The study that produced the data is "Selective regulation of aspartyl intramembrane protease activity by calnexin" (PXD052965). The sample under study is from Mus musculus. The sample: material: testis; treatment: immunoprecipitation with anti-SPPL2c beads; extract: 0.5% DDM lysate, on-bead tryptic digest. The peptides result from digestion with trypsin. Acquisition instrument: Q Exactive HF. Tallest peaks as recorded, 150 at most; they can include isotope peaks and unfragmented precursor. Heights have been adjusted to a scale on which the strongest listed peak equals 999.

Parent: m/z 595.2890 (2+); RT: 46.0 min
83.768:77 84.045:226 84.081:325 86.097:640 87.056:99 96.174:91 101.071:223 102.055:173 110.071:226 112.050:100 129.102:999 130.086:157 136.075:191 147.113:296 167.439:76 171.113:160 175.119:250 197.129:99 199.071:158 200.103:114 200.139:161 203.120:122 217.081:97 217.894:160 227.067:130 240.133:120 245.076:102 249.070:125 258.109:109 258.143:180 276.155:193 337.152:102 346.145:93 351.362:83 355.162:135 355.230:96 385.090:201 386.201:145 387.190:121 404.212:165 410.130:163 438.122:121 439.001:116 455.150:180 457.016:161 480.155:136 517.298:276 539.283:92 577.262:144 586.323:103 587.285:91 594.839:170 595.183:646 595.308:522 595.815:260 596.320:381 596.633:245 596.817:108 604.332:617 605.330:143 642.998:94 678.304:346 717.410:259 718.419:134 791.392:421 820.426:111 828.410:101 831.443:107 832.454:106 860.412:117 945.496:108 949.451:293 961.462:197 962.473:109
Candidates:
* EDNNLSLQEK | 0.99
Modified residues: none | Chemical formula: C48H80N14O21 | Matched intensity: 43% | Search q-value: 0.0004 | Protein match: Ras GTPase-activating-like protein IQGAP1 (Iqgap1, Q9JKF1) | Position in protein: 1446-1455 | Observed mass: 1188.563 Da | Order not shown by the fragments: E1-D2
Assignments:
| m/z | ion |
|---|---|
| 147.113 | y1 |
| 276.155 | y2 |
| 404.212 | y3 |
| 517.298 | y4 |
| 604.332 | y5 |
| 717.410 | y6 |
| 831.443 | y7 |
| 945.496 | y8 |
| 245.076 | b2 |
| 129.102 | y1-H2O |
| 130.086 | y1-NH3 |
| 258.143 | y2-H2O |
| 386.201 | y3-H2O |
| 387.190 | y3-NH3 |
| 586.323 | y5-H2O |
| 227.067 | b2-H2O |
| 455.150 | b4-H2O |
| 102.055 | a1 |
| 217.081 | a2 |
| 84.045 | imm. E-H2O |
| 84.081 | imm. K-NH3 |
| 86.097 | imm. L/I |
| 87.056 | imm. N |
| 101.071 | imm. Q |
| 605.330 | y5 isotope |
| 718.419 | y6 isotope |
| 832.454 | y7 isotope |